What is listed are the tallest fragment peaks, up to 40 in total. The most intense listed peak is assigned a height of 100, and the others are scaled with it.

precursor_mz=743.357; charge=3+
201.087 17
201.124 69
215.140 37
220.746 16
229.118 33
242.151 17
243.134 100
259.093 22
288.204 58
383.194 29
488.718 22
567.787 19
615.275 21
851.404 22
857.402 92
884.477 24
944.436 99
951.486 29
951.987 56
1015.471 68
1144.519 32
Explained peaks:
y5	615.275
y7	857.402
y8	944.436
y9	1015.471
y10	1144.519
b2	243.134
b8	884.477
a2	215.140
EA internal	201.087
SL internal	201.124
LQ internal	242.151
EE internal	259.093
Assignment: LELQSALEEAEASLEH[Oxidation]EEGK - 30% or another sequence or form - 70%

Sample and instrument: The sample analysed here came from Mus musculus. The study examines homozygous knock-in mice carrying the myofibrillar myopathy-associated filamin C p.W2711X truncation to uncover mechanisms of sarcomeric lesion formation. Type I and type II fibers were laser-microdissected from soleus muscle of homozygous and wild-type mice and compared by label-free spectral-counting proteomics. Sample details: material: soleus muscle fiber sarcoplasm, laser-microdissected; extract: tryptic digest. The peptides come from proteins digested with trypsin. Data acquired on Q Exactive.